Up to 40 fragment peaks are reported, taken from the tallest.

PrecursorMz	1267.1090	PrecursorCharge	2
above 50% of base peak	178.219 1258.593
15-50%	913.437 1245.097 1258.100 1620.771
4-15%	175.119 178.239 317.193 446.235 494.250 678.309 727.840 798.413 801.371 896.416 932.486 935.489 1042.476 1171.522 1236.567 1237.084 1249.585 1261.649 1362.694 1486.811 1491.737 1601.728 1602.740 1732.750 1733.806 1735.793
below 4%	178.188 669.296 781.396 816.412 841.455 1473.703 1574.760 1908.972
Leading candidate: RVEVNAEDEETTVEMILEEAAR
Posterior probability: 0.90
Formula: C104H173N29O42S
Calculated monoisotopic mass: 2532.2014 Da
Precursor error: +0.8 ppm
Explained intensity: 68%
Cleavages seen: 10 of 21
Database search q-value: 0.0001
Precursor neutral mass: 2532.203 Da
Residues whose order the peaks leave open: R1-E7, T12-E14, I16-E18
Fragment assignments: y1 175.12 | y3 317.19 | y4 446.24 | y8 932.49 | y11 1261.65 | y12 1362.69 | y13 1491.74 | y14 1620.77 | y15 1735.79 | b7 798.41 | b8 913.44 | b9 1042.48 | b10 1171.52 | b14 1601.73 | b14^2+ 801.37 | b15 1732.75 | b8-17 896.42 | b12-18^2+ 678.31 | b13-18^2+ 727.84 | prec-18^2+ 1258.10 | prec-17^2+ 1258.59 | b14 iso1 1602.74

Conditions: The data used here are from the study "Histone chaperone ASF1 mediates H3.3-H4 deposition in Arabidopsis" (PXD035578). Organism of origin: Arabidopsis thaliana. Sample details: strain: Col-0; method: IP-MS, 140 min gradient, Orbitrap. Digestion of the proteins employed trypsin. These are HCD spectra.